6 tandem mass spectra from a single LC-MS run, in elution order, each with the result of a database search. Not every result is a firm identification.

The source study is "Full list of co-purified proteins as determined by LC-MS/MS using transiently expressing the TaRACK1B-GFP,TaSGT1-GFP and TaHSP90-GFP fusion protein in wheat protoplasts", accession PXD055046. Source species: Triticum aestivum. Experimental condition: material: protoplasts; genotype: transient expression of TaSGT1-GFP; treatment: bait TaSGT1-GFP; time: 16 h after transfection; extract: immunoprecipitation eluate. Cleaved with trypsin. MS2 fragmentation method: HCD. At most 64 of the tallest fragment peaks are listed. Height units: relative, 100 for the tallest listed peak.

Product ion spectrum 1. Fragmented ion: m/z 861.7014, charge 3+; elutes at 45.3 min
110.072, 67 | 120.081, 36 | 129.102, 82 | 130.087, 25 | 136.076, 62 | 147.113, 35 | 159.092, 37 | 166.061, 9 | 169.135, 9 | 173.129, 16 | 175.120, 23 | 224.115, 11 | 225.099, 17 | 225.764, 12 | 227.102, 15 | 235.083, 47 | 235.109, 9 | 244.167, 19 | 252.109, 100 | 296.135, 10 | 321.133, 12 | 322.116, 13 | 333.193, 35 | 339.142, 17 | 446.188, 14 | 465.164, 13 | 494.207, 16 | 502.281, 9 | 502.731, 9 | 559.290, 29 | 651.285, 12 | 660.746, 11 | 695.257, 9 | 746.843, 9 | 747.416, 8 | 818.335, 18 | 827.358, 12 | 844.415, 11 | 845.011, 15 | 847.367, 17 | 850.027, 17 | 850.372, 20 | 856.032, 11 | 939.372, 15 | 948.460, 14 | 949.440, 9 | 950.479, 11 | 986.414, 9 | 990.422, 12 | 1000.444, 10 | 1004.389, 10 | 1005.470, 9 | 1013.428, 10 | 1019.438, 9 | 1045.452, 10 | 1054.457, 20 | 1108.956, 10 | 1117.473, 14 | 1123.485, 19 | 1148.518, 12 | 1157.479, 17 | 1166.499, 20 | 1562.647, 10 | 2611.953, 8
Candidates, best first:
1. NHSHATQDLYDSIDAGNFPEWK with a potassium ion in place of a proton (+37.956 Da) (unlocalised) 90%
Interpreted peaks:
ion	m/z
y1	147.113
y2	333.193
y4	559.290
y8	948.460
y11 2+	651.285
y18 2+	1054.457
y20 2+	1166.499
b2	252.109
b3	339.142
b8 2+	446.188
b9 2+	502.731
b14 2+	818.335
b17 2+	939.372
y1-H2O	129.102
y1-NH3	130.087
y18-H2O 2+	1045.452
b2-NH3	235.083
b3-H2O	321.133
b3-NH3	322.116
b18-NH3 2+	1004.389
a2	224.115
parent-NH3 3+	856.032
int(HS)	225.099
int(PE)	227.102
int(SHA)	296.135
imm. H	110.072
imm. F	120.081
imm. Y	136.076
imm. W	159.092

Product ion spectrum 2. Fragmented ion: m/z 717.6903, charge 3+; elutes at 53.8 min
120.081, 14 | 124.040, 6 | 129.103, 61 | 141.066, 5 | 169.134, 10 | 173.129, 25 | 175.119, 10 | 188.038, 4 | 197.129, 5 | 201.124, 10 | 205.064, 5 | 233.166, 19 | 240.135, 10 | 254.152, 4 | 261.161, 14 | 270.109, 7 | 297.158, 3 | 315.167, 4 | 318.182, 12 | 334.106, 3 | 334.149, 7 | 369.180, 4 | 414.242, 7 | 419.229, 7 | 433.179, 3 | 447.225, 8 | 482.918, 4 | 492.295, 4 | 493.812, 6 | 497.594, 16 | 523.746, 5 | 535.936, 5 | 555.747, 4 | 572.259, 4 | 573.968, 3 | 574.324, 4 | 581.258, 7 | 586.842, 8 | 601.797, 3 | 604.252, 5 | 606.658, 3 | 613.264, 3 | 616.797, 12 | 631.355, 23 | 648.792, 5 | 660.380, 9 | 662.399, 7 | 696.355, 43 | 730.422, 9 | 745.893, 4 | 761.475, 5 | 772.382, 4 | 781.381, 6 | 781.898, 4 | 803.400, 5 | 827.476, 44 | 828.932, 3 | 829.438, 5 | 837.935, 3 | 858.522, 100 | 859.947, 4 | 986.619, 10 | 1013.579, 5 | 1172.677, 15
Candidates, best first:
1. GM(+15.99)EVIDTGAPLSVPVGGATLGR, carrying a potassium ion in place of a proton (+37.956 Da) at an undetermined site 20%
2. GM(+15.99)EVIDTGAPISVPVGGATLGR + a potassium ion in place of a proton (+37.956 Da) (site open) 20%
The sequence fits with Ile and with Leu.
Interpreted peaks, taking the likeliest candidate:
ion	m/z
y1	175.119
y6	574.324
y7	631.355
y8	730.422
y9	827.476
y9 2+	414.242
y11	1013.579
y17 2+	803.400
y18 2+	859.947
y19 3+	606.658
b2	205.064
b3	334.106
b4	433.179
b2-CH4SO	141.066
b3-CH4SO	270.109
b4-CH4SO	369.180
parent-CH4SO 3+	696.355

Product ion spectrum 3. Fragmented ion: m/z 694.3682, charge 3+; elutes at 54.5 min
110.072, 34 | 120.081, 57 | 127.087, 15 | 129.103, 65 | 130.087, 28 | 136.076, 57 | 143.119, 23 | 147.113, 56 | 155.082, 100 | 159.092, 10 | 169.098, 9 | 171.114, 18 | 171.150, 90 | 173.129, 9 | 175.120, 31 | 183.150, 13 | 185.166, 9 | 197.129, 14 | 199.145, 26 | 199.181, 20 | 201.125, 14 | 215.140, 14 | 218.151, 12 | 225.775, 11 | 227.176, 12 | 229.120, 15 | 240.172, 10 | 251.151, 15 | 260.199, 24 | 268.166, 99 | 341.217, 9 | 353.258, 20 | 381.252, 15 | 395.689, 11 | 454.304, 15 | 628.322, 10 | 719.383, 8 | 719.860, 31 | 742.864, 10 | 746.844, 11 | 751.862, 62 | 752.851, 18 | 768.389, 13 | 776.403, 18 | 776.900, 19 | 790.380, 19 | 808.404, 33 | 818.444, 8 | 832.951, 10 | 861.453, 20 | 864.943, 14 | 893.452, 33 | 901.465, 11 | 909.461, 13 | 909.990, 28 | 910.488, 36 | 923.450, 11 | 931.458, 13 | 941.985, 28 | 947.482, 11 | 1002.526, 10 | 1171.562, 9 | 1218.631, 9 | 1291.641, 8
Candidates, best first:
1. VVPGLIGGSADLASSNM(+15.99)TLLK, carrying a sodium ion in place of a proton (+21.982 Da) at an undetermined site 40%
Interpreted peaks:
ion	m/z
y1	147.113
y2	260.199
y8	909.461
y15 2+	751.862
y16 2+	808.404
y17 2+	864.943
y18 2+	893.452
y19 2+	941.985
y19 3+	628.322
b2	199.145
y1-H2O	129.103
y1-NH3	130.087
y15-CH4SO 2+	719.860
y15-H2O 2+	742.864
y16-CH4SO 2+	776.403
y17-CH4SO 2+	832.951
y18-CH4SO 2+	861.453
y19-CH4SO 2+	909.990
a2	171.150
int(PGL)	268.166
int(GLIG)	341.217
int(PGLI)	381.252
y16-CH4SO 2+ 13C	776.900
y19-CH4SO 2+ 13C	910.488

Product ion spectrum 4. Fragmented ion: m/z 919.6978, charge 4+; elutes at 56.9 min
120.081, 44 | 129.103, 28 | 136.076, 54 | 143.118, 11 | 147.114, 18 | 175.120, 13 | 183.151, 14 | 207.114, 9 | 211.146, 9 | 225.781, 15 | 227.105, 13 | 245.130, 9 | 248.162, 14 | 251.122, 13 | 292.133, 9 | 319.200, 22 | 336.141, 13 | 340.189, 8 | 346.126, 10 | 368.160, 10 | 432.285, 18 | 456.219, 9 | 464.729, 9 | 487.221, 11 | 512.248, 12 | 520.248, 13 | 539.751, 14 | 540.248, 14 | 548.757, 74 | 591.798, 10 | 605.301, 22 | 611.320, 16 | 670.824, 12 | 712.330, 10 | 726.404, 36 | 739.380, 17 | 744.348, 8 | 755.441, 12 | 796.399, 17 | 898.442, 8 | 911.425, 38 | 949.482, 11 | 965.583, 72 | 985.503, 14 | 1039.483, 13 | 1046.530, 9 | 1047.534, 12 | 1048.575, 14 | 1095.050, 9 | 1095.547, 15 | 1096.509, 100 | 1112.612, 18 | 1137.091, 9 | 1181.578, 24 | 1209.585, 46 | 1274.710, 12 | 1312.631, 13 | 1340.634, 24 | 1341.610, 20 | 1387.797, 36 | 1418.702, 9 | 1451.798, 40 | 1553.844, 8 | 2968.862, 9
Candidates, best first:
1. RPEEVGAGDQGIMFGYATDETPELM(+15.99)PLSHVLATK 75%
Interpreted peaks:
ion	m/z
y1	147.114
y2	248.162
y3	319.200
y4	432.285
y7	755.441
y9	965.583
y10	1112.612
y13	1451.798
y13 2+	726.404
y17 2+	949.482
y20 2+	1095.050
b4	512.248
b5	611.320
b7	739.380
b8	796.399
b9	911.425
b9 2+	456.219
b10	1039.483
b10 2+	520.248
b11	1096.509
b11 2+	548.757
b12	1209.585
b12 2+	605.301
b13	1340.634
b13 2+	670.824
b14 2+	744.348
y1-H2O	129.103
y13-CH4SO	1387.797
b11-H2O 2+	539.751
b11-NH3 2+	540.248
a13	1312.631
int(PL-CO)	183.151
int(PL)	211.146
int(PE)	227.105
int(GYA)	292.133
int(MFG)	336.141
int(PEL)	340.189
int(TDE)	346.126
int(FGY)	368.160
int(PELM(+15.99))	487.221
imm. F	120.081
imm. Y	136.076
y20 2+ 13C	1095.547

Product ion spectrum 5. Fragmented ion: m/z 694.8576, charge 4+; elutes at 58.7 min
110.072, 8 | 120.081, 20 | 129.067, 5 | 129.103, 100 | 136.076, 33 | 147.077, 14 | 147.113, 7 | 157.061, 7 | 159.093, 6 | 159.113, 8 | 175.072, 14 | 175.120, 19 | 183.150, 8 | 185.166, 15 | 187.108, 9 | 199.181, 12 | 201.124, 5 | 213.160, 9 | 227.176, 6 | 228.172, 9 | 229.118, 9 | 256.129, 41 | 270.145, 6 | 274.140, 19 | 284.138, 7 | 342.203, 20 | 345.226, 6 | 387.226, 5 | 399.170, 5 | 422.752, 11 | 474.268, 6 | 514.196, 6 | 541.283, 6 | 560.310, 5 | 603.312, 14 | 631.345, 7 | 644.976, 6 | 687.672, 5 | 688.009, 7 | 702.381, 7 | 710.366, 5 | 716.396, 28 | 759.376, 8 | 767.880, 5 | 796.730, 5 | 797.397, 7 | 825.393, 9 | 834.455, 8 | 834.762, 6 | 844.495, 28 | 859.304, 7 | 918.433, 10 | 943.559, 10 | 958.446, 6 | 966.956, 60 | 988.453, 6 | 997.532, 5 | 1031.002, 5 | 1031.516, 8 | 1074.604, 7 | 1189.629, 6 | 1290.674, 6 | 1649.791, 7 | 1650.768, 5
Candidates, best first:
1. SSVLLDVKPWDDETDMVKLEEAVR isolated at M+2 99%
Mods: none | Elemental formula: C121H196N30O42S
Interpreted peaks:
ion	m/z
y1	175.120
y3	345.226
y4	474.268
y5	603.312
y6	716.396
y7	844.495
y7 2+	422.752
y8	943.559
y9	1074.604
y10	1189.629
y11	1290.674
y12 2+	710.366
y13 2+	767.880
y14	1649.791
y14 2+	825.393
y15 2+	918.433
y16 2+	966.956
y16 3+	644.976
y17 2+	1031.002
y17 3+	687.672
y20 3+	796.730
b2	175.072
b3	274.140
b4	387.226
y16-NH3 2+	958.446
b2-H2O	157.061
b3-H2O	256.129
a2	147.077
int(SV-CO)	159.113
int(VL-CO)	185.166
int(SV)	187.108
int(LL-CO)	199.181
int(LD-CO)	201.124
int(VL)	213.160
int(LL)	227.176
int(VK)	228.172
int(LD)	229.118
int(PW)	284.138
int(LLD)	342.203
int(PWD)	399.170
int(PWDD)	514.196
imm. W	159.093
y17 3+ 13C	688.009

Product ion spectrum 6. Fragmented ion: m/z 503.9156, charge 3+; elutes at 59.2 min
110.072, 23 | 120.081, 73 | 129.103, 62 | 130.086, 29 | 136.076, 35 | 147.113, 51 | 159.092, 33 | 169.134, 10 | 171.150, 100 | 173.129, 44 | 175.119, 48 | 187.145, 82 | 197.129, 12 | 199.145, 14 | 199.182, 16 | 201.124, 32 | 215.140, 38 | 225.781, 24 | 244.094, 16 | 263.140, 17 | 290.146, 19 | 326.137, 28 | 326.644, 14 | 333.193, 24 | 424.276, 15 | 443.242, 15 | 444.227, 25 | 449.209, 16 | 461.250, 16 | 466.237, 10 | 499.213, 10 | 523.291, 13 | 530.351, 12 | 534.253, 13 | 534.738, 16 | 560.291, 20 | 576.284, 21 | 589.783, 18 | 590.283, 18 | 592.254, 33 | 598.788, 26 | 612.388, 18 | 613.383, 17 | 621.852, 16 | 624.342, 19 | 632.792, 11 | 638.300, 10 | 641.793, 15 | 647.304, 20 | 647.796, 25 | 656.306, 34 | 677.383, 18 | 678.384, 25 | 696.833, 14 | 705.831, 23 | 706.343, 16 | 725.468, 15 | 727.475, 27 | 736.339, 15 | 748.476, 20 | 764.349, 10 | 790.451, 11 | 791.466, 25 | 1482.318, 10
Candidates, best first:
1. VVDLADIVADQWK + a potassium ion in place of a proton (+37.956 Da) (site open) 90%
From protein: Glyceraldehyde-3-phosphate dehydrogenase (CFC21_017810, A0A9R1J303) | Residues: 389-401
Interpreted peaks:
ion	m/z
y1	147.113
y2	333.193
y3	461.250
y4	576.284
y5	647.304
y10 2+	598.788
y11 2+	656.306
y12 2+	705.831
b2	199.145
b7	764.349
y1-H2O	129.103
y1-NH3	130.086
y3-H2O	443.242
y3-NH3	444.227
y10-H2O 2+	589.783
y10-NH3 2+	590.283
y11-NH3 2+	647.796
y12-H2O 2+	696.833
a2	171.150
imm. W	159.092